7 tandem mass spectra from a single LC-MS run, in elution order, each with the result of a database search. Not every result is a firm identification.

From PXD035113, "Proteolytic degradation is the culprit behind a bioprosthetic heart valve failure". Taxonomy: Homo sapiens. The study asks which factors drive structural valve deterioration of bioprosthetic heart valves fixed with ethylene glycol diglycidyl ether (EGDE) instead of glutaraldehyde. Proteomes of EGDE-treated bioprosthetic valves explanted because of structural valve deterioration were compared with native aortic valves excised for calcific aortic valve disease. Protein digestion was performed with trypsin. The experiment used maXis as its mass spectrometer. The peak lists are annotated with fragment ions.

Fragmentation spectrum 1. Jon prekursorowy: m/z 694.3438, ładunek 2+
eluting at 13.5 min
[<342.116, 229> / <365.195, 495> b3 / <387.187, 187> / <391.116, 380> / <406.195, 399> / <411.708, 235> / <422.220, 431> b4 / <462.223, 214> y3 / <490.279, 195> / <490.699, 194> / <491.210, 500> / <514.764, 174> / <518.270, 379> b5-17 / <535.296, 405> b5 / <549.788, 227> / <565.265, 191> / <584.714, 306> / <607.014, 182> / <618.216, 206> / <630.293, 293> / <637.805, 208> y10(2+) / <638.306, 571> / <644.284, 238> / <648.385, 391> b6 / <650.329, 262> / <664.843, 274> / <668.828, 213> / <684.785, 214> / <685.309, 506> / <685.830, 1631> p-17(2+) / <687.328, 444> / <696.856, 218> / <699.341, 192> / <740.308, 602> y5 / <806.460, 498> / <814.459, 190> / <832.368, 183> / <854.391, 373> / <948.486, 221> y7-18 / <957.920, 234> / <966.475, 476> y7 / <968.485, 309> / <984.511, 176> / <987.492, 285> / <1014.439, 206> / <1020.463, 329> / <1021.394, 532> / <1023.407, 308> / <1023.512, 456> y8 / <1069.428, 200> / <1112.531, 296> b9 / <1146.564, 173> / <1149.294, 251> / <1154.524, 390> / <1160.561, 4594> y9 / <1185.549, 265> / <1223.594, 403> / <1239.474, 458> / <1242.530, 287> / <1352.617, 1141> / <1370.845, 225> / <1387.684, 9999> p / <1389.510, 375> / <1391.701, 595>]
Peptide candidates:
1. INHGILYDE(cam)EK: toss-up, 40%
2. INHGILYD(cam)EEK: long shot, 25%
3. INHGILYDEE(cam)K: long shot, 5%
Precursor neutral mass: 1386.673 Da

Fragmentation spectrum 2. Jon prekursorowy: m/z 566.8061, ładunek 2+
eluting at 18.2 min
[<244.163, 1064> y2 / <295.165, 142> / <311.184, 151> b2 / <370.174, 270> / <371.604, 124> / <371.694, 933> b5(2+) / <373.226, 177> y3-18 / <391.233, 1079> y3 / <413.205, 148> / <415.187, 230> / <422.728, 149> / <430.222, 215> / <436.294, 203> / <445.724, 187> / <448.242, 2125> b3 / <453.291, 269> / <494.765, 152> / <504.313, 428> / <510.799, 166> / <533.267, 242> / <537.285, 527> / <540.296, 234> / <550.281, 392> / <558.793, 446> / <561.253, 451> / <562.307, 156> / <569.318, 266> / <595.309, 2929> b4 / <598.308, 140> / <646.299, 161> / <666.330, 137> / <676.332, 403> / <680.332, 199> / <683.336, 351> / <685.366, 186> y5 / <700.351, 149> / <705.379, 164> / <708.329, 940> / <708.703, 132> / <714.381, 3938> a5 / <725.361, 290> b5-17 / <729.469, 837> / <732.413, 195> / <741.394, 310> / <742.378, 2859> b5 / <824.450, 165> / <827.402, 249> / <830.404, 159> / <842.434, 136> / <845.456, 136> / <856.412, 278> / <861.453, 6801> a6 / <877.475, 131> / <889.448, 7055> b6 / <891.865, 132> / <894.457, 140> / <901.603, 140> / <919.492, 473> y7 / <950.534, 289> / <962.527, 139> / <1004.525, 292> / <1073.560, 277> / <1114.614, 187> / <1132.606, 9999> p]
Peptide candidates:
1. (cam)-RPHFFFPK: likely, 75%
Precursor neutral mass: 1131.598 Da

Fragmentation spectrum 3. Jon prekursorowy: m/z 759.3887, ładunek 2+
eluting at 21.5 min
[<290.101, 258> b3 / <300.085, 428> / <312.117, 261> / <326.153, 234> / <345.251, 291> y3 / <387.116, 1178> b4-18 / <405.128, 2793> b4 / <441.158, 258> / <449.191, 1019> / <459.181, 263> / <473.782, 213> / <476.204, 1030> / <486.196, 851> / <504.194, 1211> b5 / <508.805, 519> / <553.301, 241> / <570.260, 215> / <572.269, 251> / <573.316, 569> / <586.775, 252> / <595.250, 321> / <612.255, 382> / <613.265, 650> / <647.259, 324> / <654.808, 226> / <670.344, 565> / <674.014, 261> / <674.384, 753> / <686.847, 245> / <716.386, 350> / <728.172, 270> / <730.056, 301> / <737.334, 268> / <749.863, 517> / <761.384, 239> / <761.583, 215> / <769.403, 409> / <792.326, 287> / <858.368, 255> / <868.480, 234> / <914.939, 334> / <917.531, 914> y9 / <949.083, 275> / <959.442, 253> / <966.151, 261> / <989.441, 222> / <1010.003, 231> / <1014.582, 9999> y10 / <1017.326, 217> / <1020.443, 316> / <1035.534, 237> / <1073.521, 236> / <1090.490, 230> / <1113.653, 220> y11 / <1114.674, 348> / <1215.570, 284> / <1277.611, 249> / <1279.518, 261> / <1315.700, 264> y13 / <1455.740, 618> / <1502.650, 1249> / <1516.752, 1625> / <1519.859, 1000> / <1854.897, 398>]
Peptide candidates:
1. SDSDVPSGVTEVVVK: very likely, 90%
Elemental formula: C64H108N16O26
Bonds covered: 6 of 14
Protein: Clusterin (CLU, P10909)
Position in protein: 394-408
Precursor neutral mass: 1516.763 Da

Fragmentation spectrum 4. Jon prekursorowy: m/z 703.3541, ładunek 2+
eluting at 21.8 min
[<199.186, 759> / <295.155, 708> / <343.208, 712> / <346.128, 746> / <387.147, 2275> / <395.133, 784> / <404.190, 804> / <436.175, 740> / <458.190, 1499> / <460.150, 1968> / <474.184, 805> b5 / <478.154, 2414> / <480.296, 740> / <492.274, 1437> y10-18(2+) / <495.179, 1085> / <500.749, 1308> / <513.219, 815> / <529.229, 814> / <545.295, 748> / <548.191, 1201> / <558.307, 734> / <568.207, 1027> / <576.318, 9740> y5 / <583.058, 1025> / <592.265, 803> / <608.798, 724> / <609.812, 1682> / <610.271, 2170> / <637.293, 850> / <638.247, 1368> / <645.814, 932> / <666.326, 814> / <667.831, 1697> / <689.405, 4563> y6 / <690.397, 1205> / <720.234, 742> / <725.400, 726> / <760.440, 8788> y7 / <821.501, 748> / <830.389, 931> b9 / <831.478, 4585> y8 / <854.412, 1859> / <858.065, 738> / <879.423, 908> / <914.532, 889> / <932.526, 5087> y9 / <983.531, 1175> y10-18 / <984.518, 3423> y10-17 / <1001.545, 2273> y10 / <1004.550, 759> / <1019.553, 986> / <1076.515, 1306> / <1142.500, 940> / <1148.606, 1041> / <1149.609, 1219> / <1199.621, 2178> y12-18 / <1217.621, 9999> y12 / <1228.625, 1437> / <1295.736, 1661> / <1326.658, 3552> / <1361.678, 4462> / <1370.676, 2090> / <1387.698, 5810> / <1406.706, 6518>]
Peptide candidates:
1. STSES(-h2o)TAALGC(cam)LVK: toss-up, 60%
2. STS(-h2o)ESTAALGC(cam)LVK: long shot, 25%
Precursor neutral mass: 1404.694 Da

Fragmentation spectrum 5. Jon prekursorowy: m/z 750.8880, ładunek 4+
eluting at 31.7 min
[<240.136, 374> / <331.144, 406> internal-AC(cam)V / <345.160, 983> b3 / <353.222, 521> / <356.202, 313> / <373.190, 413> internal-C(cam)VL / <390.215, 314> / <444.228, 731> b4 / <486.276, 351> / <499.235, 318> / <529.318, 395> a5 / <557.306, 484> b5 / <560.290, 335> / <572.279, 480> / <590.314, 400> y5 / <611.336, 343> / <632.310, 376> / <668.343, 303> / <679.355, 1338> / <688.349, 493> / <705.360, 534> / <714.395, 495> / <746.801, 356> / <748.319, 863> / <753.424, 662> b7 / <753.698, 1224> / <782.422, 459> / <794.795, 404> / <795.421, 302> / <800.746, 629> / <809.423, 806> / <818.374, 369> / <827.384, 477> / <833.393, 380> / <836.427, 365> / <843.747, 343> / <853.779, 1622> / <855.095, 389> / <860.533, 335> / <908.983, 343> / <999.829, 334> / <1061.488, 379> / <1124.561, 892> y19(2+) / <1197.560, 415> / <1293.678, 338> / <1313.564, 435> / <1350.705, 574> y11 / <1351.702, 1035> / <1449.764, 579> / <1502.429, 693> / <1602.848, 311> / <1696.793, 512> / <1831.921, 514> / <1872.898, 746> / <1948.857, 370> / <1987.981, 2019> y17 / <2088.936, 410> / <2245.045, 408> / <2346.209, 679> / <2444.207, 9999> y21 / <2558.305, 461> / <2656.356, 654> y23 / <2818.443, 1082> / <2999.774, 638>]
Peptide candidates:
1. IAC(cam)VLPVLM(ox)DGIQSHPQKPFYTVGE(cam)K: long shot, 30%
2. IAC(cam)VLPVLM(ox)DGIQSHPQKPFYTVGEK(cam): long shot, 5%
Precursor neutral mass: 2999.523 Da

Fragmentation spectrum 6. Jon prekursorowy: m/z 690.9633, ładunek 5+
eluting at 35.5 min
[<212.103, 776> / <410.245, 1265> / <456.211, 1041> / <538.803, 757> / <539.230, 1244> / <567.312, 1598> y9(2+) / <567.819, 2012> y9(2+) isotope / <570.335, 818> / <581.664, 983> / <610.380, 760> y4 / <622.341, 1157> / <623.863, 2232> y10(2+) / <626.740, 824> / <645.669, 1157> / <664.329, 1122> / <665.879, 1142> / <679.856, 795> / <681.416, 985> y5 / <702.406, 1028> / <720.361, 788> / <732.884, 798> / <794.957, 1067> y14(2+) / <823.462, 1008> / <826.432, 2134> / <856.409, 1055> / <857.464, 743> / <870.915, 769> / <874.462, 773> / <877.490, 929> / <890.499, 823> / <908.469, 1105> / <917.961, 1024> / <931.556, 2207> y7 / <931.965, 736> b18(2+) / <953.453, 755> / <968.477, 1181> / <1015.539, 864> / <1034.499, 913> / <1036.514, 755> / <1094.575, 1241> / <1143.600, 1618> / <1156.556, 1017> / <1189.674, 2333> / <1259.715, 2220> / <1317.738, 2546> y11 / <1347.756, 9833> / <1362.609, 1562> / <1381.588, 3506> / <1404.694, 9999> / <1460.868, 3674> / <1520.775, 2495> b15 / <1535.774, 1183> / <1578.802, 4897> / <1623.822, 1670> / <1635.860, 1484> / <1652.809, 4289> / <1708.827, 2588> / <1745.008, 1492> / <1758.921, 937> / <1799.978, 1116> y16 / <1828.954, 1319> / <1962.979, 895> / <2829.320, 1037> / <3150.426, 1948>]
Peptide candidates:
1. KVADALTNAVAHVDDMPNALSALSDLHAH(cam)KLR: long shot, 25%
2. KVADALTNAVAHVDDMPNALSALSDLHAHK(cam)LR: long shot, 15%
Precursor neutral mass: 3449.780 Da

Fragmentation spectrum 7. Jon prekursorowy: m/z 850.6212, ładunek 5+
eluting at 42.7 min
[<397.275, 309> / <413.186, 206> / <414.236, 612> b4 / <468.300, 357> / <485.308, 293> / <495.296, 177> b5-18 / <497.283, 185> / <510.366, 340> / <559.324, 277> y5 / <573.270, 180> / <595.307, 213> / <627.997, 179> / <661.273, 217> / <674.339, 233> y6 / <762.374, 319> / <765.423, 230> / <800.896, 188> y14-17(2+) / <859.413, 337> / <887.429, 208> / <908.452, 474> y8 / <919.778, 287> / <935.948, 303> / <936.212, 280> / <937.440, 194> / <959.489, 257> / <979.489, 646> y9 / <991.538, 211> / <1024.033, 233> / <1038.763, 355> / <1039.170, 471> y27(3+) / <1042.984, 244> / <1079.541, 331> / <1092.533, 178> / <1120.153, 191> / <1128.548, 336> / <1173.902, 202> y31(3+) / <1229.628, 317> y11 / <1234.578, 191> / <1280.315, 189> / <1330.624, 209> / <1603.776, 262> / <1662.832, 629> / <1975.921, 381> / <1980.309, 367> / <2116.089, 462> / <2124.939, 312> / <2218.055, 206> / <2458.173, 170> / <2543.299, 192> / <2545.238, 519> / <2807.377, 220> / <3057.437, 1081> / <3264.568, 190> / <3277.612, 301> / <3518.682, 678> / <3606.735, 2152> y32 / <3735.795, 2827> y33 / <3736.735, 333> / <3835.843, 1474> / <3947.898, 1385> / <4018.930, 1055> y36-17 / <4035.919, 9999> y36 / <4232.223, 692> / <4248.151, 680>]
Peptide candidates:
1. VLSNVESGFSLKPC(cam)ALSEIGC(cam)HMNIFQHLAFSDVDVAR picked at isotope +1: likely, 80%
2. VLSNVESGFSLKPC(cam)ALSEIGC(cam)HMN(deam)IFQHLAFSDVDVAR: long shot, 5%
Protein: Plasma kallikrein (KLKB1, P03952)
Position in protein: 181-218
Precursor neutral mass: 4248.070 Da (M+1 peak)